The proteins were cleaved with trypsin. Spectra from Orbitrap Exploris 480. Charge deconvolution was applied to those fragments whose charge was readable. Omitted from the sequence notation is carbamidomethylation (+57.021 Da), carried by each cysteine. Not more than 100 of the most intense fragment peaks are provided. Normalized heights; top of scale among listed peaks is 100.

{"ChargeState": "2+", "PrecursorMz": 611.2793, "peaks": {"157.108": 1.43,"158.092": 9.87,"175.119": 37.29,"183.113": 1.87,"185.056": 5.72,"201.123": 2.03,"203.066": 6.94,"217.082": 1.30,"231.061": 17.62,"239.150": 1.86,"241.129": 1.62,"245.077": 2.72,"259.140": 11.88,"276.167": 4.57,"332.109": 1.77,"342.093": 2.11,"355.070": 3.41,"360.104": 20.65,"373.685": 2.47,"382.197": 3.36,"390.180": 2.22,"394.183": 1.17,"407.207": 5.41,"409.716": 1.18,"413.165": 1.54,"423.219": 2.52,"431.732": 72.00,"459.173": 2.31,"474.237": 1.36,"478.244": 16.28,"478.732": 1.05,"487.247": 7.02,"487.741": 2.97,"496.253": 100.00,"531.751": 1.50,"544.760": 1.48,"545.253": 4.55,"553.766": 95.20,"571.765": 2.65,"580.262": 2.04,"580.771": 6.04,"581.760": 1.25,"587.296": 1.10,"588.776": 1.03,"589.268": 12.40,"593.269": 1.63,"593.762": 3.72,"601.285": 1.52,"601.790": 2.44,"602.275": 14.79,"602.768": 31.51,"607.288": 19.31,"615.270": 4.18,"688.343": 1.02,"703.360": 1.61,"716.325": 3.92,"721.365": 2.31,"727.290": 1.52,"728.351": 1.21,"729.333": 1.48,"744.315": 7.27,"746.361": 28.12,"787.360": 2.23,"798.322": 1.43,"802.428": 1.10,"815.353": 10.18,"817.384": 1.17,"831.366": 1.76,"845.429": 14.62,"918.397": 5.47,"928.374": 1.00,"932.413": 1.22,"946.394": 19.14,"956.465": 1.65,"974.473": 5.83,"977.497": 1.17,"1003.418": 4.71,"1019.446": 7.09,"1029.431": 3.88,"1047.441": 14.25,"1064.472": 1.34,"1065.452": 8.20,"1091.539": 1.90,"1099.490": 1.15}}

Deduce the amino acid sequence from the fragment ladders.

The precursor m/z of 611.2793 at charge 2+ translates to a neutral mass of 1220.544 Da.

y series from the C-terminal end, starting value H2O + H+ (19.018):
y1 175.119: +156.101 = R
y2 276.167: +101.048 = T
y3 407.207: +131.040 = M
y4 478.244: +71.037 = A
y5 607.288: +129.044 = E
What is left from the last y ion to MH+: 614.26 = an unassigned stretch

b series, reading in from the N-terminus, initial value a proton (1.007):
b2 231.061: +230.054 = a mass that would fit D + D
b3 360.104: +129.043 = E
b4 459.173: +99.069 = V
b5 615.270: +156.097 = R
b6 744.315: +129.045 = E
b7 815.353: +71.038 = A
b8 946.394: +131.041 = M
b9 1047.441: +101.047 = T
From: last b ion; to: whole peptide (MH+ - H2O); difference: 156.10 = R

These singly charged ions give only part of the sequence: (230.054 Da)EVREAMTR.

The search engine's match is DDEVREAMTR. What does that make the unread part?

230.054 = DD (calculated 230.054)
Total: 1220.546 Da calculated, 1220.544 Da from the precursor.

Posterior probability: 99%
Peak annotations: 157.108 y1-H2O; 158.092 y1-NH3; 175.119 y1; 203.066 a2; 217.082 int DE-CO; 231.061 b2; 245.077 int DE; 259.140 y2-NH3; 276.167 y2; 332.109 a3; 342.093 b3-H2O; 360.104 b3; 373.685 y6-NH3++; 382.197 y6++; 390.180 y3-NH3; 407.207 y3; 423.219 y7-NH3++; 431.732 y7++; 459.173 b4; 478.244 y4; 487.247 y8-H2O++; 487.741 y8-NH3++; 496.253 y8++; 544.760 y9-H2O++; 545.253 y9-NH3++; 553.766 y9++; 602.275 p-H2O++; 602.768 p-NH3++; 607.288 y5; 615.270 b5; 716.325 a6; 727.290 b6-NH3; 744.315 b6; 746.361 y6-NH3; 787.360 a7; 798.322 b7-NH3; 815.353 b7; 845.429 y7-NH3; 918.397 a8; 928.374 b8-H2O; 946.394 b8; 974.473 y8-NH3; 1019.446 a9; 1029.431 b9-H2O; 1047.441 b9